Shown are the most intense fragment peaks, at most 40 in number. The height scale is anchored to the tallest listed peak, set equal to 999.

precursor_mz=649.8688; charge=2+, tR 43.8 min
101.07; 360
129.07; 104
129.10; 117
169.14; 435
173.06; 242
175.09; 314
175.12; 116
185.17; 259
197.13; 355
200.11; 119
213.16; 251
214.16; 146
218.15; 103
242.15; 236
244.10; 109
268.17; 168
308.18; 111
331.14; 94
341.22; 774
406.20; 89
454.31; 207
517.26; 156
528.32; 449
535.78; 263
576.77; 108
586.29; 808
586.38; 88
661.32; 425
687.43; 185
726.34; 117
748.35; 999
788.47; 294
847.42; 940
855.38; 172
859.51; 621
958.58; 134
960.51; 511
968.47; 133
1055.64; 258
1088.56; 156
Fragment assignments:
mz,ion
341.22,int LIN
859.51,y8
528.32,y10++
788.47,y7
1055.64,y10
173.06,b2
687.43,y6
268.17,int APV
958.58,y9
175.12,y1
244.10,b3
586.38,y5
Best hit: DGAPVATTALINR
Probability: 99%
Close rivals: n/a
Formula: C55H95N17O19
Calculated mass: 1297.6990 Da
Error: +18.5 ppm
Explained intensity: 30%
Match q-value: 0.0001
Measured neutral mass: 1297.723 Da

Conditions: Recorded for this sample: material: bacterial cells; medium: meat simulation medium; time: exponential growth phase. Protease for the digest: trypsin. These are HCD spectra acquired on Q Exactive HF-X.